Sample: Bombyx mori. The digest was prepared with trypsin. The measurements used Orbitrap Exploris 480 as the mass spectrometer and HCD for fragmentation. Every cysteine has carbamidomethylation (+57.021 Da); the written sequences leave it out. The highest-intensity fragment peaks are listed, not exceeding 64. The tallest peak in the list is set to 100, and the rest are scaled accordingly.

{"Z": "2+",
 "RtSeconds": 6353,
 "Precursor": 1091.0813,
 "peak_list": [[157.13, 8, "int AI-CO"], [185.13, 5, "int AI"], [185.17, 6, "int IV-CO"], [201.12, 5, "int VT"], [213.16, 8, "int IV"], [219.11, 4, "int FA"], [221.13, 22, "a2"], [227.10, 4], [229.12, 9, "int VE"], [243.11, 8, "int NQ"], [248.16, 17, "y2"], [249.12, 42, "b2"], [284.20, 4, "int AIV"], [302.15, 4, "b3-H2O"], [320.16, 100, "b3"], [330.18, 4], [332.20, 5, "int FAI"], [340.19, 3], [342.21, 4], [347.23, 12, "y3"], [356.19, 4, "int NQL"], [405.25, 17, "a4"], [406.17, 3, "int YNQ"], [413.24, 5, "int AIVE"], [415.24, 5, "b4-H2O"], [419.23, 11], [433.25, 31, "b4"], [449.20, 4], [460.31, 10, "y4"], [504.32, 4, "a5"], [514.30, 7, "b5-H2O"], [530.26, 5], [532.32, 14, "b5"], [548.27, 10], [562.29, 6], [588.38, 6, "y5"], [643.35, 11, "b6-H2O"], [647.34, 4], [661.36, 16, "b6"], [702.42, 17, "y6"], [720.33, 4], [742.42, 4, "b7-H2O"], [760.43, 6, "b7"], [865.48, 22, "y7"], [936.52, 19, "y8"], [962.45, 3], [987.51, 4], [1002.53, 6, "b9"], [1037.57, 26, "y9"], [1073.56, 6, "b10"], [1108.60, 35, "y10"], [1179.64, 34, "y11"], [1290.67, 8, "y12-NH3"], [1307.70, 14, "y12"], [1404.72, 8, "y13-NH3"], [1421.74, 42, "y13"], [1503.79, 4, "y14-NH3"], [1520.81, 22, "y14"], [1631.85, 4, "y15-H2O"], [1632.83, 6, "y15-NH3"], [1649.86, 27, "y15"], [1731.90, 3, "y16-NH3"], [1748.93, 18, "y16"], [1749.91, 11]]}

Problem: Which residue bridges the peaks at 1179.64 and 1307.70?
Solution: For a gap of 128.06, the match is glutamine (Q), with residue mass 128.06.

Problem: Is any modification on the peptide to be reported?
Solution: Nope.

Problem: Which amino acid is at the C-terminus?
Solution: K (lysine).

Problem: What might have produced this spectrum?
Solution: TFAIVEVNQAATAYNQLVTK (near certain, 99%)